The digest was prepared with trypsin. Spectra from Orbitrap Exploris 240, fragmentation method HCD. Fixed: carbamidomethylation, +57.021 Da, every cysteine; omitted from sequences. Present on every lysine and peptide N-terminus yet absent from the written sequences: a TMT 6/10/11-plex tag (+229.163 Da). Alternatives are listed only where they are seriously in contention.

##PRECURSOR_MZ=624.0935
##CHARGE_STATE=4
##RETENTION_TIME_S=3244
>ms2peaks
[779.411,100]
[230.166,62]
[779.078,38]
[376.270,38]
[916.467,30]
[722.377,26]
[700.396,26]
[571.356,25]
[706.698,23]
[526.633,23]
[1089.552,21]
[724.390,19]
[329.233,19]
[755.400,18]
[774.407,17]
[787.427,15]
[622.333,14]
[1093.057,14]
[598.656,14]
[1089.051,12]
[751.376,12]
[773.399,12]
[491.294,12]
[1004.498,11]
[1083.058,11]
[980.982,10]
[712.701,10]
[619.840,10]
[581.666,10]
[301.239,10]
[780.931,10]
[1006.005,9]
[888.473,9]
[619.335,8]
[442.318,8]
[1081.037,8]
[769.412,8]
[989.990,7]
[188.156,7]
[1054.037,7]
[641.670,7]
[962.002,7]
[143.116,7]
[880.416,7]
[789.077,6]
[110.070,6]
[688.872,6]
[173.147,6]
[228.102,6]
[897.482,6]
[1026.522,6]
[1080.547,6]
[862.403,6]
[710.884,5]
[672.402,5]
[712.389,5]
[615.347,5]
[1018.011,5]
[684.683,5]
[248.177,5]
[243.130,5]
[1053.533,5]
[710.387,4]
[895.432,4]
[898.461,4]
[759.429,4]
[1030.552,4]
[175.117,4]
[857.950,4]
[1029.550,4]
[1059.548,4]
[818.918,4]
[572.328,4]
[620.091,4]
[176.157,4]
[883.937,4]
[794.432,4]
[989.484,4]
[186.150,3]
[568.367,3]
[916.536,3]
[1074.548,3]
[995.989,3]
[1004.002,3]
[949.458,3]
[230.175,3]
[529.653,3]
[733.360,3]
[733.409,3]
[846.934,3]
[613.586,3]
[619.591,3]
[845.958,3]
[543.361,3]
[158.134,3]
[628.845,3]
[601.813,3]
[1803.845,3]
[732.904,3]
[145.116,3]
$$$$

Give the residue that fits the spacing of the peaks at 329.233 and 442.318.
The gap amounts to 113.085; the matching residue is leucine or isoleucine (L/I) at residue mass 113.084.

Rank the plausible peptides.
* VLEESELARKEEMDK [99%]

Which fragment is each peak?
230.166 -> intact tag; 376.270 -> y1; 916.467 -> b6; 722.377 -> y14+++; 700.396 -> b4; 571.356 -> b3; 706.698 -> b14+++; 526.633 -> y9+++; 724.390 -> y8-NH3++; 329.233 -> b1; 787.427 -> b5; 622.333 -> y3; 598.656 -> y11+++; 751.376 -> y4; 491.294 -> y2; 1083.058 -> y14++; 619.840 -> precursor-NH3++++; 581.666 -> b11+++; 301.239 -> a1; 780.931 -> y9-NH3++; 888.473 -> y11-H2O++; 619.335 -> y6++; 442.318 -> b2; 769.412 -> b5-H2O; 641.670 -> y12+++; 962.002 -> y12++; 880.416 -> y5; 688.872 -> y7-NH3++; 897.482 -> y11++; 1026.522 -> y13++; 862.403 -> y5-H2O; 672.402 -> a4; 1018.011 -> y13-NH3++; 684.683 -> y13+++; 243.130 -> LE internal; 898.461 -> b6-H2O; 759.429 -> a5; 1030.552 -> b7 isotope; 1029.550 -> b7; 1059.548 -> b14++; 620.091 -> precursor-NH3++++ isotope; 1074.548 -> y14-NH3++; 733.360 -> y4-H2O; 733.409 -> y8++ isotope; 619.591 -> precursor-H2O++++; 543.361 -> a3; 628.845 -> b9++; 732.904 -> y8++

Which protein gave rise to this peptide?
Neurabin-2 (Ppp1r9b, Q6R891), residues 782 to 796.